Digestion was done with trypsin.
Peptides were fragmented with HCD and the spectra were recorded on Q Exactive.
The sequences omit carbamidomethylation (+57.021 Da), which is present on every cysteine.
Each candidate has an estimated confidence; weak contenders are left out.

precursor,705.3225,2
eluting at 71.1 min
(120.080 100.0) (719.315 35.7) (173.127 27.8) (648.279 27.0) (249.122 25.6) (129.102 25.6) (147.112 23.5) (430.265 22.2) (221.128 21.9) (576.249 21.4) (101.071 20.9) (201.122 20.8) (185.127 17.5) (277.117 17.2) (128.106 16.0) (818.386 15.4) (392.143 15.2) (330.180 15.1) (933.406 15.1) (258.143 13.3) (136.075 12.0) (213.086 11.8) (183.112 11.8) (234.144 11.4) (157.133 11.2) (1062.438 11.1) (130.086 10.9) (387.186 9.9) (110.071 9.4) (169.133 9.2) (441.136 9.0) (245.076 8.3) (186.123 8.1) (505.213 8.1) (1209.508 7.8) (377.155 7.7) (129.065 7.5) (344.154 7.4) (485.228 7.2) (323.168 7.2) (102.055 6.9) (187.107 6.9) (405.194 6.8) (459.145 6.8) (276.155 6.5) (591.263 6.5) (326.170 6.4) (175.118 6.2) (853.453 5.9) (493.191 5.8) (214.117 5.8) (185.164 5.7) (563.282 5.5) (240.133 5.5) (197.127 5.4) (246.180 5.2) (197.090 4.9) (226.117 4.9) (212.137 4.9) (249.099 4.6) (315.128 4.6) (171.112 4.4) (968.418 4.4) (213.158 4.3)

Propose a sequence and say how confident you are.
VTFEDVAGADEEK (0.99)

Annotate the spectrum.
y1 at 147.112 | y2 at 276.155 | y3 at 405.194 | y5 at 591.263 | y6 at 648.279 | y7 at 719.315 | y8 at 818.386 | y9 at 933.406 | y10 at 1062.438 | y11 at 1209.508 | b2 at 201.122 | y1-H2O at 129.102 | y1-NH3 at 130.086 | y2-H2O at 258.143 | y3-H2O at 387.186 | b2-H2O at 183.112 | b3-H2O at 330.180 | a2 at 173.127 | int. AG-CO at 101.071 | int. AG at 129.065 | int. VA at 171.112 | int. TF-CO at 221.128 | int. ED at 245.076 | int. TF at 249.122 | int. FE at 277.117 | int. AGAD at 315.128 | int. FED at 392.143 | int. TFED at 493.191 | E immonium at 102.055 | F immonium at 120.080

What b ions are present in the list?
b2.

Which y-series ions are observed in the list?
y1, y2, y3, y5, y6, y7, y8, y9, y10 and y11.

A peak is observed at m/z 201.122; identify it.
Peak at m/z 201.122, assigned b2: the first 2 residues (VT), charge 1+.